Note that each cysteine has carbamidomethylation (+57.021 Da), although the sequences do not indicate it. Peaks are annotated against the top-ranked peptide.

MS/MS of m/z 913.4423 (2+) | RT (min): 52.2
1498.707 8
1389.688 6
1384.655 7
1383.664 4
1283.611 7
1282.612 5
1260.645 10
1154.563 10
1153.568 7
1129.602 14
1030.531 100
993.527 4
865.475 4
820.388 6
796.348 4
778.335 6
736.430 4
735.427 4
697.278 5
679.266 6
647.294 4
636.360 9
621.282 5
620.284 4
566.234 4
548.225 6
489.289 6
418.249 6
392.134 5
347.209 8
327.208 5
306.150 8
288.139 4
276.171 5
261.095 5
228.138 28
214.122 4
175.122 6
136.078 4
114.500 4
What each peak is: y_1 = 175.12; int. ME = 261.10; y_2 = 276.17; b_3-H2O = 288.14; b_3 = 306.15; int. MEM = 392.13; b_5-H2O = 548.23; b_5 = 566.23; b_6-H2O = 679.27; b_6 = 697.28; b_7-H2O = 778.34; b_7 = 796.35; y_7 = 820.39; y_9 = 1030.53; y_10 = 1129.60; y_11 = 1260.65; y_12 = 1389.69
Candidate: FGTMEMVPLGQEETTR (99%)
Protein: Formamidopyrimidine-DNA glycosylase (mutM, A0A1D2JZZ8); Protein positions: 113-128; Stretches of unproven order: F1-T3, P8-L9, G10-T14
Another precursor seems to contribute: INVNTECQEVFAAATR, 2+, precursor 911.96. Ions: b_2 = 228.14; b_3 = 327.21; y_3 = 347.21; y_4 = 418.25; y_5 = 489.29; y_6 = 636.36; y_7 = 735.43

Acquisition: Recorded for this sample: material: bacterial cells; medium: meat simulation medium; time: exponential growth phase. The digesting enzyme was trypsin. Setup: Q Exactive HF-X, HCD.